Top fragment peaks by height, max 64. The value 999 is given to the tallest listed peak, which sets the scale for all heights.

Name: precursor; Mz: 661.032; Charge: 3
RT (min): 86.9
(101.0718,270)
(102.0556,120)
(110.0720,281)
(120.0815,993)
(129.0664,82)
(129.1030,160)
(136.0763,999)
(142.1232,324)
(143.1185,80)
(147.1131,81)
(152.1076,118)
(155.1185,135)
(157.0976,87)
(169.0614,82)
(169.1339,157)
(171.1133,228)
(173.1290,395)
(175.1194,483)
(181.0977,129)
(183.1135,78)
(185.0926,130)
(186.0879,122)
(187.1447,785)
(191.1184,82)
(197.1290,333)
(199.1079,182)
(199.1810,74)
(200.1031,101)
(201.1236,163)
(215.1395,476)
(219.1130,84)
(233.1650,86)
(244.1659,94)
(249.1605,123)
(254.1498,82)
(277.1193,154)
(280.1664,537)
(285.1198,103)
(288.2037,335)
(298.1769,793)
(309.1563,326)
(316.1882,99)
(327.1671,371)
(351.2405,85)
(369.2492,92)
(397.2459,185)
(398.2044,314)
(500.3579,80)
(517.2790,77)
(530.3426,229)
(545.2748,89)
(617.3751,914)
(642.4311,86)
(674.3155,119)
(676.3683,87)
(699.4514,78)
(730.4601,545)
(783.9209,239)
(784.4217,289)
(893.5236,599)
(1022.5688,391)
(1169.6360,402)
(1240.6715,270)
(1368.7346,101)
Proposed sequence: LTTVPTQAFEYLSK(+114.04)LR (prob. 99%)
Mods: a diglycine remnant of ubiquitin on K14 | Elemental formula: C90H145N23O27 | Intensity explained: 78% | Bond coverage: 13 of 15 | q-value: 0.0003 | Taxon: Homo sapiens | Stretches of unproven order: L1-T2, P5-T6
Ions assigned: 136.0763: imm(Y) | 120.0815: imm(F) | 617.3751: y4 | 298.1769: b3-H2O | 187.1447: a2 | 893.5236: y6 | 730.4601: y5 | 175.1194: y1 | 215.1395: b2 | 1169.6360: y8 | 173.1290: internal TV-CO | 1022.5688: y7 | 327.1671: internal PTQ | 288.2037: y2 | 197.1290: b2-H2O | 309.1563: internal PTQ-H2O | 398.2044: internal PTQA | 784.4217: y12^2+ isotope | 101.0718: imm(Q) | 1240.6715: y9 | 783.9209: y12^2+ | 530.3426: y3 | 171.1133: internal PT-CO | 397.2459: b4-H2O | 199.1079: internal PT | 201.1236: internal TV | 277.1193: internal FE | 181.0977: internal PT-H2O | 102.0556: imm(E) | 674.3155: internal PTQAFE | 200.1031: internal QA | 1368.7346: y10 | 316.1882: b3 | 545.2748: internal PTQAF | 219.1130: internal AF | 191.1184: internal AF-CO | 183.1135: internal TV-H2O

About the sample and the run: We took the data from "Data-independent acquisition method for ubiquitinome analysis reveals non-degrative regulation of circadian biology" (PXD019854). The sample under study is from Homo sapiens. Recorded for this sample: strain: U2OS; material: cells; treatment: MG132 (proteasome inhibitor); dose: 10 µM; time: 4 h; medium: DMEM with 10% fetal bovine serum; extract: diGly (K-ε-GG) antibody enrichment; fraction: pool P2. Digestion enzyme: trypsin. Instrument = Q Exactive; fragmentation = HCD.